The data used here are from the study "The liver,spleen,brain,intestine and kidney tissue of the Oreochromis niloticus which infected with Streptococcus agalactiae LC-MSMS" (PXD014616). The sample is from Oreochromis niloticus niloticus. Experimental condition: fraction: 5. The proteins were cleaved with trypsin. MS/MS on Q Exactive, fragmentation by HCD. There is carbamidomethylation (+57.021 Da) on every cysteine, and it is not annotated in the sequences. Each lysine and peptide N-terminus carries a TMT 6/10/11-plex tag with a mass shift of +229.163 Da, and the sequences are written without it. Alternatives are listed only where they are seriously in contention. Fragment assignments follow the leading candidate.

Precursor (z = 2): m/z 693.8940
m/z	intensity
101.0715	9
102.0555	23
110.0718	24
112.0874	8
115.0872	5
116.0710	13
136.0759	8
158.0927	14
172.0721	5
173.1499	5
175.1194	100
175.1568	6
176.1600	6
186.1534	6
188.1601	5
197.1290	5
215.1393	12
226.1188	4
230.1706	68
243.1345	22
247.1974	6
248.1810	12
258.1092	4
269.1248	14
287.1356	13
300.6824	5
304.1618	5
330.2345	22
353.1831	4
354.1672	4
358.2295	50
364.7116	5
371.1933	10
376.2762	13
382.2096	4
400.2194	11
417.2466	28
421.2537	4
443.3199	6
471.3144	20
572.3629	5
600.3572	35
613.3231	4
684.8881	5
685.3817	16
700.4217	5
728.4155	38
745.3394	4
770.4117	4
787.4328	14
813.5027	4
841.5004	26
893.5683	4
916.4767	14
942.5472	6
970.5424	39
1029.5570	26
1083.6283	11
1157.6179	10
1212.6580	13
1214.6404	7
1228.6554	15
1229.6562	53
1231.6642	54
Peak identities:
101.07,imm(Q)
102.06,imm(E)
112.09,imm(R-NH3)
158.09,y1-NH3
175.12,y1
215.14,internal LE-CO
230.17,tag ion
243.13,internal LE
258.11,internal EQ
287.14,y2-NH3
304.16,y2
330.23,a1
353.18,internal LEQ-H2O
358.23,b1
371.19,internal LEQ
400.22,y3-NH3
417.25,y3
443.32,a2
471.31,b2
572.36,a3
600.36,b3
684.89,precursor-H2O^2+
685.38,precursor-NH3^2+
700.42,a4
728.42,b4
770.41,y6-NH3
787.43,y6
813.50,a5
841.50,b5
916.48,y7
942.55,a6
970.54,b6
1029.56,y8
1083.63,b7
Sequence: QLEQLELER
Confidence: 99%
Modified residues: only the fixed ones
Formula: C57[13C]4H104N15[15N]O20
Calculated mass: 1385.7717 Da
Error: +1.2 ppm
Explained intensity: 68%
Bonds covered: 8 of 8
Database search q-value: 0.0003
From protein: Switch-associated protein 70 (SWAP70, A0A669F2L2)
Observed mass: 1385.773 Da
Residues the ladder does not order: none